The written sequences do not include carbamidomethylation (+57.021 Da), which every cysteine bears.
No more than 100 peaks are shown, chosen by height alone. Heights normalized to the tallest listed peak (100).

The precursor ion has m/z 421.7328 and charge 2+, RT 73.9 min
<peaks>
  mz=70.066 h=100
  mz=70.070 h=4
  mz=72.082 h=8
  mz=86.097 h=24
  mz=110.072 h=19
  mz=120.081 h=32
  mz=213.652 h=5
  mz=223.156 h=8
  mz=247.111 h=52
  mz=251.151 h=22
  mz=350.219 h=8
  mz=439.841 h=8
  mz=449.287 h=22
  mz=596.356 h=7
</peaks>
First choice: M[Oxidation]VVPPQR
ID confidence: 0.60
Fragment assignments:
596.356: y5+
247.111: b2+
70.066: imm. P
72.082: imm. V

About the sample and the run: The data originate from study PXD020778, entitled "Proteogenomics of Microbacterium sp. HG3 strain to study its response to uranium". The biological material was derived from Microbacterium sp. Sample conditions: strain: HG3. Enzymatic digestion was performed using trypsin. Data acquired on Q Exactive HF.